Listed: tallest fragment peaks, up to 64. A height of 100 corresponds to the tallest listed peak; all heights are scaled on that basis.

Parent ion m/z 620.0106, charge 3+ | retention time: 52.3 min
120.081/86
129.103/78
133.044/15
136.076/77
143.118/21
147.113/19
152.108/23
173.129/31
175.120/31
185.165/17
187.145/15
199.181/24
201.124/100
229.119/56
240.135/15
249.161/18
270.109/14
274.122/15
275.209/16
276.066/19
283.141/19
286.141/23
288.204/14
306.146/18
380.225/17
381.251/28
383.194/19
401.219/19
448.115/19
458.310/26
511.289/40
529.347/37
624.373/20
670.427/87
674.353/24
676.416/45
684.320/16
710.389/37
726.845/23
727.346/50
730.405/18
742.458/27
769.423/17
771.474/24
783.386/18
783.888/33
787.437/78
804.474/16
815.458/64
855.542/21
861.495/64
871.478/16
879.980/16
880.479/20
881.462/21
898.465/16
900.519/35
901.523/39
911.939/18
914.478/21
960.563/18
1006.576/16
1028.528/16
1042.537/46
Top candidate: VEGIDKQQVGQFAALVR
Estimated confidence: very high, 99%
PTMs: none | Formula: C82H136N24O25 | Monoisotopic mass: 1857.0108 Da | Precursor mass error: -0.5 ppm | Explained intensity: 33% | Bonds covered: 11 of 16 | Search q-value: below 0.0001 | Order not shown by the fragments: D5-Q8, A14-V16
Ions assigned: 120.081 [immonium F] | 175.120 [y1] | 201.124 [a2] | 229.119 [b2] | 286.141 [b3] | 458.310 [y4] | 529.347 [y5] | 676.416 [y6] | 730.405 [y13++] | 804.474 [y7] | 815.458 [y15++] | 861.495 [y8] | 879.980 [y16++] | 880.479 [y16++ isotope] | 898.465 [b8] | 960.563 [y9]

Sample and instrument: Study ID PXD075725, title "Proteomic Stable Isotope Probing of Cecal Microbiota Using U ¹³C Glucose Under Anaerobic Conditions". Recorded for this sample: organism: mouse cecal microbiota; treatment: 100% U-13C glucose labelling; medium: deoxygenated M9 medium with 0.3 g/L sodium thioglycolate; setting: anaerobic incubation. The digest was prepared with trypsin. Instrument = Orbitrap Fusion Lumos; fragmentation = HCD.